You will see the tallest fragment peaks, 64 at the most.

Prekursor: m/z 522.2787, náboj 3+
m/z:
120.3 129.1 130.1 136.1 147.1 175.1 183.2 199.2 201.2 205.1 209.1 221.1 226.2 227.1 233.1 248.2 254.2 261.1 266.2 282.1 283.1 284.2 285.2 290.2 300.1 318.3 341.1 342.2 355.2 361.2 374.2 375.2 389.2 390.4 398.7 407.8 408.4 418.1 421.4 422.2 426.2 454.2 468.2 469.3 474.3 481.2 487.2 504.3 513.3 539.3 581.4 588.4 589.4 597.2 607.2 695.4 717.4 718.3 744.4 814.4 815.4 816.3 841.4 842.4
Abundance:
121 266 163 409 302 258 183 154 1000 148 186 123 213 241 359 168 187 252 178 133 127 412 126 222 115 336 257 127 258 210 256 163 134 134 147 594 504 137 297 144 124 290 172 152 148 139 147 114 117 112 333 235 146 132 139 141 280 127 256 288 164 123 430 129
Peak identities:
ion	m/z
y1 +K	147.1
y2 +H	284.2
y3 +A	355.2
y4 +L	468.2
y5 +L	581.4
y6 +Y	744.4
y7 +P	841.4
y7++	421.4
b2 +M[Oxidation]G	205.1
b3 +I	318.3
b4 +Y	481.2
y1-H2O	129.1
y2-H2O	266.2
b3-H2O	300.1
b6-H2O	607.2
Y immonium	136.1
y7 isotope	842.4
Best match: M[Oxidation]GIYGSVPYLLAHK
Confidence in the match: 99%
Molecular formula: C73H113N17O19S
Mass error: +1.5 ppm
Matched intensity: 30%
Bonds covered: 10 of 13
Order not shown by the fragments: M1-G2, G5-V7

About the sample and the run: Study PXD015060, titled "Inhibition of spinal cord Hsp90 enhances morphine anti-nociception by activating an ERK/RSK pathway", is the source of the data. The sample was taken from Mus musculus. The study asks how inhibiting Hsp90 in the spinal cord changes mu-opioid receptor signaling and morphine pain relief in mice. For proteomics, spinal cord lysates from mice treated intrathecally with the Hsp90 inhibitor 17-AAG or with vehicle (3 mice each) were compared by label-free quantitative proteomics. Conditions of this sample: material: spinal cord lysate; extract: SDS-PAGE gel slice, in-gel trypsin digest. The spectra were recorded on Orbitrap Fusion Lumos. Fragment m/z values are accurate only to about 0.5.